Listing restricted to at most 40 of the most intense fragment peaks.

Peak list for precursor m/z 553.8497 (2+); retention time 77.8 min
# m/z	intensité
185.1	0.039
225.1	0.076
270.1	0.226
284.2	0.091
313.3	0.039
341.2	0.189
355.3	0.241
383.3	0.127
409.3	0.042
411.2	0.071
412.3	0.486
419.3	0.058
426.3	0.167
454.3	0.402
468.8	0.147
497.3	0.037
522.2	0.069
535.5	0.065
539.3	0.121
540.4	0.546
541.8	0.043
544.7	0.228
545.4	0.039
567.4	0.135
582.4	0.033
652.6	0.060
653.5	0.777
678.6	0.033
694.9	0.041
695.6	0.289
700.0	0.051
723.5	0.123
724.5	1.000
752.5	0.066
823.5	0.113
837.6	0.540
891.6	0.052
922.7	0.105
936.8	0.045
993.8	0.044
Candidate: IGVLALQGAVR[+10.0083] (99%)
PTMs: a heavy SILAC label on R11
Molecular formula: C43[13C]6H89N11[15N]4O13
Mass error: +0.1 ppm
Explained intensity: 85%
Measured neutral mass: 1105.685 Da
Residues the ladder does not order: none
Labelled peaks: 185.1 = y1; 270.1 = b3; 284.2 = y2; 355.3 = y3; 383.3 = b4; 412.3 = y4; 419.3 = y8 2+; 426.3 = a5; 454.3 = b5; 468.8 = y9 2+; 497.3 = y10 2+; 539.3 = a6; 540.4 = y5; 544.7 = p-H2O 2+; 567.4 = b6; 653.5 = y6; 678.6 = b7-NH3; 695.6 = b7; 724.5 = y7; 752.5 = b8; 823.5 = b9; 837.6 = y8; 922.7 = b10; 936.8 = y9

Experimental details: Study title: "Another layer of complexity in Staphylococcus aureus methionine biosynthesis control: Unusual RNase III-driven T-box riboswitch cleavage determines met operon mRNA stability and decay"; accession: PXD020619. The sample comes from Staphylococcus aureus subsp. aureus str. Newman. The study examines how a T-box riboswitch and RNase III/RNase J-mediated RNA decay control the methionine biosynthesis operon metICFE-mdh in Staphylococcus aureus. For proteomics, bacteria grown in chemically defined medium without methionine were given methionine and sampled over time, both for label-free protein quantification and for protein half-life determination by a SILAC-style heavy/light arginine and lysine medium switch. The protein sample was treated with trypsin for digestion. Spectra were acquired by CID fragmentation. MS2 resolution: low (0.5 m/z tolerance).